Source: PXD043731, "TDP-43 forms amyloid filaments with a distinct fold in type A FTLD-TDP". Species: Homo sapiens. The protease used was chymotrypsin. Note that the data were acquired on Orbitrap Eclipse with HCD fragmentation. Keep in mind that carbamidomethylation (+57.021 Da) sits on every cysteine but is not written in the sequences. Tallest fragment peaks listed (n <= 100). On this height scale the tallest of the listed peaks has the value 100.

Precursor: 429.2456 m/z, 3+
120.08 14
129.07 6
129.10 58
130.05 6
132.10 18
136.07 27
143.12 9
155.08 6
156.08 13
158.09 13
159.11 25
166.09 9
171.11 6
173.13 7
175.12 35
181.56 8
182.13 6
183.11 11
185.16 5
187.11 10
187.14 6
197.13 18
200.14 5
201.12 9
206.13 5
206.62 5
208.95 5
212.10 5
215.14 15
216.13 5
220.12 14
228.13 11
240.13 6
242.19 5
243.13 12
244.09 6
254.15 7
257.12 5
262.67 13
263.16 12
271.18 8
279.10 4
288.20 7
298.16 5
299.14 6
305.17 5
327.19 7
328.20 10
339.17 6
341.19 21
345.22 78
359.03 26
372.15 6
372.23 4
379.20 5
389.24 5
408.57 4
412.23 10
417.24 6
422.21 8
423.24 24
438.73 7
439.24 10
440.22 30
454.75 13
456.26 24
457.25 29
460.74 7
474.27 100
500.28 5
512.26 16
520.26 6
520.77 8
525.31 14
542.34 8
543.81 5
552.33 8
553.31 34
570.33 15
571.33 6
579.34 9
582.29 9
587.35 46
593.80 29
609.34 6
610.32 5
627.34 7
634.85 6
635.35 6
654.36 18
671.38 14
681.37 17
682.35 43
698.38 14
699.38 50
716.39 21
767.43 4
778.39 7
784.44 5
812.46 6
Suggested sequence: QARTIEIEGLR, 0.99
Calculated mass: 1284.7150 Da; Explained intensity: 56%; Peptide ends: one end was not made by the enzyme; Order taken from the database: R3-T4
Annotation: 143.12 -> int. GL-28, 158.09 -> y1-17, 171.11 -> int. GL, 175.12 -> y1, 187.14 -> int. TI-28, 197.13 -> int. TI-18, 215.14 -> int. TI, 220.12 -> b4-18(2+), 243.13 -> int. IE, 271.18 -> y2-17, 288.20 -> y2, 328.20 -> y3-17, 339.17 -> b3-17, 341.19 -> b6-18(2+), 345.22 -> y3, 423.24 -> precursor-18(3+), 439.24 -> b4-18, 440.22 -> b4-17, 456.26 -> y4-18, 457.25 -> b4, 474.27 -> y4, 500.28 -> int. RTIE, 542.34 -> a5, 543.81 -> y9(2+), 552.33 -> b5-18, 553.31 -> b5-17, 570.33 -> b5, 579.34 -> y10(2+), 587.35 -> y5, 671.38 -> a6, 681.37 -> b6-18, 682.35 -> b6-17, 698.38 -> y6-18, 699.38 -> b6, 716.39 -> y6, 812.46 -> b7